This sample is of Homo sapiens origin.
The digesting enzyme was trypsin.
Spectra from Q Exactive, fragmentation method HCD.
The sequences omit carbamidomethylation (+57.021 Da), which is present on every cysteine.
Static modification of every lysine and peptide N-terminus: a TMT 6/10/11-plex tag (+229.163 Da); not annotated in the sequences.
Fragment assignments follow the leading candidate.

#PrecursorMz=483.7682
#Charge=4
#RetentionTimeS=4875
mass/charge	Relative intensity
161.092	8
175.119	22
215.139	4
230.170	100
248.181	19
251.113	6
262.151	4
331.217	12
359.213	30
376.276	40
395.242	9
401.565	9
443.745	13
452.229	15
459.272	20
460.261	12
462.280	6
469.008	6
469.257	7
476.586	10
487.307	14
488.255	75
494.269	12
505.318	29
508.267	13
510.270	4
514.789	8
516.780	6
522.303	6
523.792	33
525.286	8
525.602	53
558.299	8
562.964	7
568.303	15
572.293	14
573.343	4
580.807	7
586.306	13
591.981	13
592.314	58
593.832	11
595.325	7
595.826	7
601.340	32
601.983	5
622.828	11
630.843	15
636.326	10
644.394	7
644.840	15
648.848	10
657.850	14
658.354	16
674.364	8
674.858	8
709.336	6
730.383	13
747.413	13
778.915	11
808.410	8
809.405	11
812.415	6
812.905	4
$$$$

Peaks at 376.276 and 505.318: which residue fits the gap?
The step is 129.042; glutamate (E) has residue mass 129.043 and matches it.

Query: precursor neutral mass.
(m/z − 1.00728) × 4 = 1931.044 Da.

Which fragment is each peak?
376.28 = y1 | 505.32 = y2 | 331.22 = y3^2+ | 395.24 = y4^2+ | 459.27 = y5^2+ | 523.79 = y6^2+ | 401.57 = y7^3+ | 525.29 = y10^3+ | 359.21 = b1 | 488.26 = b2 | 601.34 = b3 | 730.38 = b4 | 443.75 = b5^2+ | 508.27 = b6^2+ | 572.29 = b7^2+ | 636.33 = b8^2+ | 476.59 = b9^3+ | 487.31 = y2-H2O | 644.39 = y3-NH3 | 514.79 = y6-H2O^2+ | 657.85 = y8-NH3^2+ | 778.92 = y10-NH3^2+ | 460.26 = a2 | 573.34 = a3 | 230.17 = tag ion | 658.35 = y8-NH3^2+ isotope

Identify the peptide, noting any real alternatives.
EELEREQQREK
Posterior probability: 99%
Other possibilities: n/a

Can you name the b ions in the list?
b1, b2, b3, b4, b5, b6, b7, b8 and b9.

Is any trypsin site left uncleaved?
After R5 and R9; 2 in total.